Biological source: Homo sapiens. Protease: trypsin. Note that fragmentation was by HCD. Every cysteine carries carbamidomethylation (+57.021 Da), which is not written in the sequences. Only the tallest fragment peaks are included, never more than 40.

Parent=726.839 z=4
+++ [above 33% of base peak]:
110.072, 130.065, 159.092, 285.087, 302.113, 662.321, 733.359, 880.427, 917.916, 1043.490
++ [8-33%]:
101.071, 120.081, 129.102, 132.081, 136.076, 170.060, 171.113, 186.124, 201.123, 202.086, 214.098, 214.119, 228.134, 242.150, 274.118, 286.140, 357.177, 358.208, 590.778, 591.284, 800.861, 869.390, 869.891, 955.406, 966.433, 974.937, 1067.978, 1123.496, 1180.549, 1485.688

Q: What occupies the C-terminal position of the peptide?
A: It is arginine (R).

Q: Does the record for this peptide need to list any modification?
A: No, nothing to report.

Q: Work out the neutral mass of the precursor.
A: Computed: 2903.327 Da. Method: (m/z − 1.00728) × 4.

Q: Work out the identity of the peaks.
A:
591.28	y5
662.32	y6 +A
733.36	y7 +A
880.43	y8 +F
1043.49	y9 +Y
1180.55	y10 +H
590.78	y10^2+
1485.69	y13 +SFA
800.86	y14^2+ +D
869.39	y15^2+ +H
917.92	y16^2+ +P
974.94	y17^2+ +N
1067.98	y18^2+ +W
302.11	b2 +WD
966.43	y17-NH3^2+
1123.50	y19-NH3^2+
274.12	a2
171.11	int IG
228.13	int VQ
242.15	int IGA
286.14	int DIG
357.18	int DIGA
101.07	imm Q
110.07	imm H
120.08	imm F
136.08	imm Y
159.09	imm W
869.89	y15^2+ 13C

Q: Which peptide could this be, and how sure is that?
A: WDIGAVQWNPHDSFAHYFAASSNQR 0.99

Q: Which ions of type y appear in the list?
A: y5, y6, y7, y8, y9, y10, y13, y14, y15, y16, y17 and y18.